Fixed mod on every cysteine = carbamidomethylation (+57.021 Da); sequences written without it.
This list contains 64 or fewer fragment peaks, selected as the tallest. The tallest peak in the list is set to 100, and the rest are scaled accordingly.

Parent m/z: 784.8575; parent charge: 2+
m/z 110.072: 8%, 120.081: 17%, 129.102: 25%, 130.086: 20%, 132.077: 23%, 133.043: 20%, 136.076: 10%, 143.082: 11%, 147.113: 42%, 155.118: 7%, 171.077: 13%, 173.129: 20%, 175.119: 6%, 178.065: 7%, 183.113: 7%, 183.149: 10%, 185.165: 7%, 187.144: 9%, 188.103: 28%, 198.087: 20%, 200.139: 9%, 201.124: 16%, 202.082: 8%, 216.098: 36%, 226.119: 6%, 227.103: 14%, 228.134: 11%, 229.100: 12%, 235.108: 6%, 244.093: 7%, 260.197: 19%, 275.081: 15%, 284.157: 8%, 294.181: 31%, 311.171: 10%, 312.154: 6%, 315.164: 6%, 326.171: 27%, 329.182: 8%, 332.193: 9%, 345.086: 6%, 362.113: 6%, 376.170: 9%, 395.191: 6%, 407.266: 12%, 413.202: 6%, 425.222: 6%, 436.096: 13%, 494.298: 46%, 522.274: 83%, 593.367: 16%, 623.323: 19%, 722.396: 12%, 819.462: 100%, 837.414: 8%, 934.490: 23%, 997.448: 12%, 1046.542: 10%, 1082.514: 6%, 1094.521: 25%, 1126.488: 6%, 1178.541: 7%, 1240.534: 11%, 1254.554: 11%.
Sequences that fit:
#1 NTLNECDVTPMFK (prob. 99%)
Formula: C66H105N17O23S2
Calculated monoisotopic mass: 1567.7011 Da
Precursor mass error: -0.4 ppm
Backbone bonds with an ion: 11 of 12
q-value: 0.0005
Residues the ladder does not order: N1-T2
Fragment matches: 147.113 (y_1), 294.181 (y_2), 425.222 (y_3), 522.274 (y_4), 623.323 (y_5), 722.396 (y_6), 837.414 (y_7), 997.448 (y_8), 1126.488 (y_9), 1240.534 (y_10), 216.098 (b_2), 329.182 (b_3), 129.102 (y_1-H2O), 130.086 (y_1-NH3), 198.087 (b_2-H2O), 311.171 (b_3-H2O), 312.154 (b_3-NH3), 188.103 (a_2), 376.170 (PMF internal), 413.202 (DVTP internal), 120.081 (Imm-F), 133.043 (Imm-C(cam))

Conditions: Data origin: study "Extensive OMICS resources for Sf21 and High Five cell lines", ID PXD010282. Species listed for the study: Spodoptera frugiperda and Trichoplusia ni. Sample conditions: strain: Sf21; material: cells; extract: tryptic peptides, high pH reversed-phase prefractionated; method: MaxQuant Andromeda peak list, HCD FTMS. Proteolysis: trypsin. Peaks come from MaxQuant's processed lists, in which most multiply charged fragments are given as 1+.